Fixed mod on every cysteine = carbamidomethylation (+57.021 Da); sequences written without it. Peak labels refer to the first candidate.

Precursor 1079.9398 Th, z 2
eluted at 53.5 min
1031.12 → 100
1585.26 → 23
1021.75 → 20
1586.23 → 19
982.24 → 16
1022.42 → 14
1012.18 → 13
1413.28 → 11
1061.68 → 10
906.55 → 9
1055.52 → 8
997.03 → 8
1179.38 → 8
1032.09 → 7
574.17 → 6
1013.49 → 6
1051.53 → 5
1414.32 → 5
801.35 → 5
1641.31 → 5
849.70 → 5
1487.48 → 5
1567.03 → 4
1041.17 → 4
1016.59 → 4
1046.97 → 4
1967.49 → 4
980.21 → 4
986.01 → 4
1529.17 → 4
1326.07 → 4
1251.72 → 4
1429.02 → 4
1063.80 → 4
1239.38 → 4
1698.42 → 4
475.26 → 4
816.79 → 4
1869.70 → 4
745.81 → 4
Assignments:
  1012.18 y8
  1179.38 y9
  1326.07 y10
  1413.28 y11
  1585.26 y13
  1698.42 y14
  849.70 y14++
  906.55 y15++
  574.17 b5
  980.21 b9
  1641.31 b14
  1487.48 y13-H3PO4
  1021.75 y17-H2O++ or y17-NH3++
  1031.12 precursor-H3PO4++
  1414.32 y11 M+1
  1586.23 y13 M+1
Best match: VTFLIGDSM(ox)S(ph)PDS(ph)DTELR
Confidence in the match: likely
Next best: VTFLIGDSM(ox)S(ph)PDSDT(ph)ELR (unlikely)
From protein: Folliculin-interacting protein 1 (Fnip1, Q68FD7); Organism: Mus musculus; Observed mass: 2157.865 Da

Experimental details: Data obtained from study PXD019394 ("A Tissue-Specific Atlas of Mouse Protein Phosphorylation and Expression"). The specimen is from Mus musculus. Experimental condition: run type: fraction series; material: testis; extract: phosphopeptides, SCX-IMAC enrichment; fraction: 2. Digestion of the proteins employed trypsin. The spectra come from LTQ Orbitrap, and fragmentation was by CID. Fragment masses are of low resolution, good to about 0.5 m/z.